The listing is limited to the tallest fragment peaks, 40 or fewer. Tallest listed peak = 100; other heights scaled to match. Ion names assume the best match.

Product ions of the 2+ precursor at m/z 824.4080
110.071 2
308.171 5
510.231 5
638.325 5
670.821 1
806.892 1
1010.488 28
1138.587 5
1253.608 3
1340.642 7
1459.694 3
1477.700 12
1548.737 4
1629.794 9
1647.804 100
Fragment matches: y10+ 1010.488, y11+ +K 1138.587, y12+ +D 1253.608, y13+ +S 1340.642, y13++ 670.821, y14+ +H 1477.700, y15+ +A 1548.737, b3+ +VAH 308.171, b5+ +SD 510.231, b6+ +K 638.325, y14-H2O+ 1459.694, prec+ 1647.804, imm(H) 110.071
Best hit: VAHSDKPGSTSTASFR (90%)
Monoisotopic mass: 1646.8012 Da | Precursor mass error: +0.1 ppm | Intensity explained: 95% | Bonds covered: 6 of 15 | Species: Homo sapiens | Order not shown by the fragments: P7-R16

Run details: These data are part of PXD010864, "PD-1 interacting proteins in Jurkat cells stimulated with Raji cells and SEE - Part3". Taxon: Homo sapiens. Sample details: strain: Jurkat T cells with Raji B cells; material: cell lysate; extract: Strep-Tactin affinity purification of PD-1 complexes. Peptides were produced with trypsin as the protease. Instrument = Orbitrap Fusion Lumos. Fragment peaks have been charge-reduced to 1+ wherever their charge could be determined.